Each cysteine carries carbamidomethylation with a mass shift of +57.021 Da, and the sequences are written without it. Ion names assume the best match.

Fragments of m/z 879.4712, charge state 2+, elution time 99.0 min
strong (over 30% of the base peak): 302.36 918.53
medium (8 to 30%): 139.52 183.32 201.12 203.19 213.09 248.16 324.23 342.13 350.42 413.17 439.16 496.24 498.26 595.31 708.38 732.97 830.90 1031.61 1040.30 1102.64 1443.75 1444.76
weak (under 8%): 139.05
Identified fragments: 496.24 [y(4)]; 595.31 [y(5)]; 918.53 [y(8)]; 1031.61 [y(9)]; 1102.64 [y(10)]; 1443.75 [y(13)]; 201.12 [b(2)]; 213.09 [internal PD]; 324.23 [internal LPI]; 342.13 [internal PDE]; 413.17 [internal PDEA]; 1444.76 [y(13) iso1]
Suggested sequence: LSNPDEALPILVEGYK (0.90)
Formula: C80H128N18O26
Calculated mass: 1756.9247 Da
Precursor error: +1.8 ppm
Matched intensity: 66%
Neutral mass: 1756.928 Da
Order taken from the database: L1-S2, P4-E6, P9-L11, E13-K16

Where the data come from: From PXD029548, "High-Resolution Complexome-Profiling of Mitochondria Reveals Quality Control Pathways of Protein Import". The sample was obtained from Saccharomyces cerevisiae. Sample conditions: material: isolated mitochondria; extract: digitonin-solubilised protein complexes, blue native gel slice; fraction: gel slice 113. Protease: trypsin. Analysis was carried out on Orbitrap Exploris 480.